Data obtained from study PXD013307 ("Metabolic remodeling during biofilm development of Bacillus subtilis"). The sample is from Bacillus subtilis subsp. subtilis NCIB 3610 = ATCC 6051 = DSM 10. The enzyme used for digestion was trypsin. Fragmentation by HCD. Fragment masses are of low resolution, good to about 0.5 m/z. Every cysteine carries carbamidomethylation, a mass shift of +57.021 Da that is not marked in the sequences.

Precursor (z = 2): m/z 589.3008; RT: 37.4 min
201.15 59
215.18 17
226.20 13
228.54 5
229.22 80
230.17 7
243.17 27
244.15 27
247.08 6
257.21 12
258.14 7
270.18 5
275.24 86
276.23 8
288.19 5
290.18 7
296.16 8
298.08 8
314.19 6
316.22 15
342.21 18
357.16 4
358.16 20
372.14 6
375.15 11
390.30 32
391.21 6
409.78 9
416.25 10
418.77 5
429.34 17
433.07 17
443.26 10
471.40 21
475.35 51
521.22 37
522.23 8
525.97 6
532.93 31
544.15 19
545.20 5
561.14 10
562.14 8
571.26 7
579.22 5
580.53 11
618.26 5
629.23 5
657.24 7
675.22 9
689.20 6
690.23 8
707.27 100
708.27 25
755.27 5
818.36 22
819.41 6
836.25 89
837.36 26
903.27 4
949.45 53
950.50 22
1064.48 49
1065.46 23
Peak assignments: {"201.15": "a2", "229.22": "b2", "257.21": "y2-18", "275.24": "y2", "314.19": "a3", "342.21": "b3", "372.14": "y3-18", "390.30": "y3", "391.21": "y3 13C", "418.77": "y6(2+)", "443.26": "a4", "471.40": "b4", "475.35": "y7(2+)", "521.22": "y4", "522.23": "y4 13C", "532.93": "y8(2+)", "580.53": "prec-18(2+)", "629.23": "a5", "657.24": "b5", "689.20": "y5-18", "690.23": "y5-17", "707.27": "y5", "708.27": "y5 13C", "818.36": "y6-18", "836.25": "y6", "837.36": "y6 13C", "903.27": "b7", "949.45": "y7", "950.50": "y7 13C", "1064.48": "y8", "1065.46": "y8 13C"}
Peptide: LDIEWMDKK
ID confidence: 0.99
Also possible: none
Precursor mass error: +1.8 ppm; Backbone bonds with an ion: 7 of 8; From protein: Acetyl-coenzyme A synthetase (acsA, P39062); Protein positions: 198-206; Neutral mass: 1176.587 Da